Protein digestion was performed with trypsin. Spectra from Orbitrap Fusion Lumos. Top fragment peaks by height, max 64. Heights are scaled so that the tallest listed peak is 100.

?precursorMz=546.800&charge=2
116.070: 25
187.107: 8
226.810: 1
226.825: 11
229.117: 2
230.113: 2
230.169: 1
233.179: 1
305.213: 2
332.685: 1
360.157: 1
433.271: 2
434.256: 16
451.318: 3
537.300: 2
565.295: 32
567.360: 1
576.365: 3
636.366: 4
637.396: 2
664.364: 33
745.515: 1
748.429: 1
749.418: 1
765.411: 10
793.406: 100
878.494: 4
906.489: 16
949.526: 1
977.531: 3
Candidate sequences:
1. [TMTpro]-EMVELAP | confident
Mods: a TMTpro tag on the N-terminus | Monoisotopic mass: 1091.5857 Da | Bond coverage: 6 of 6 | Neutral mass: 1091.585 Da
What each peak is:
116.070: 25 <y(1)>
187.107: 8 <y(2)>
226.810: 1 <unassigned>
226.825: 11 <unassigned>
229.117: 2 <VE internal>
230.113: 2 <unassigned>
230.169: 1 <unassigned>
233.179: 1 <unassigned>
305.213: 2 <intact tag>
332.685: 1 <unassigned>
360.157: 1 <MVE internal>
433.271: 2 <unassigned>
434.256: 16 <b(1)>
451.318: 3 <unassigned>
537.300: 2 <a(2)>
565.295: 32 <b(2)>
567.360: 1 <unassigned>
576.365: 3 <unassigned>
636.366: 4 <a(3)>
637.396: 2 <unassigned>
664.364: 33 <b(3)>
745.515: 1 <unassigned>
748.429: 1 <unassigned>
749.418: 1 <unassigned>
765.411: 10 <a(4)>
793.406: 100 <b(4)>
878.494: 4 <a(5)>
906.489: 16 <b(5)>
949.526: 1 <a(6)>
977.531: 3 <b(6)>